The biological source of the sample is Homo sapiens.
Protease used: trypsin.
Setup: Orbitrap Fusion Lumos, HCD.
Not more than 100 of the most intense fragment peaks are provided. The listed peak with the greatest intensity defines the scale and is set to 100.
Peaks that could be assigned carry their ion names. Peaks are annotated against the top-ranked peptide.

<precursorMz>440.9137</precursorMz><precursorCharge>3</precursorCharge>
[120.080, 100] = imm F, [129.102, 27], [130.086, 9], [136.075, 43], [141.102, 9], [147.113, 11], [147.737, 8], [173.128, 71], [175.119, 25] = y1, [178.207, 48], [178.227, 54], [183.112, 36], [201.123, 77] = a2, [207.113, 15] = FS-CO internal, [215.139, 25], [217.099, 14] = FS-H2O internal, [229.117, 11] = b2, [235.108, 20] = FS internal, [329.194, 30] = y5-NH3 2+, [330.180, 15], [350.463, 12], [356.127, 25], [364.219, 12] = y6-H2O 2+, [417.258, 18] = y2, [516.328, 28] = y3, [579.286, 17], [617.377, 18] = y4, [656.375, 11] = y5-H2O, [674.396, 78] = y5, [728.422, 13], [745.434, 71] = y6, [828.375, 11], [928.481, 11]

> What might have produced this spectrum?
{"EVFSIAGTVK[GG]R": 0.99}

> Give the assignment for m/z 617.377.
m/z 617.377: y4, the last 4 residues (TVKR), charge 1+.

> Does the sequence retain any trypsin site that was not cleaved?
There are none.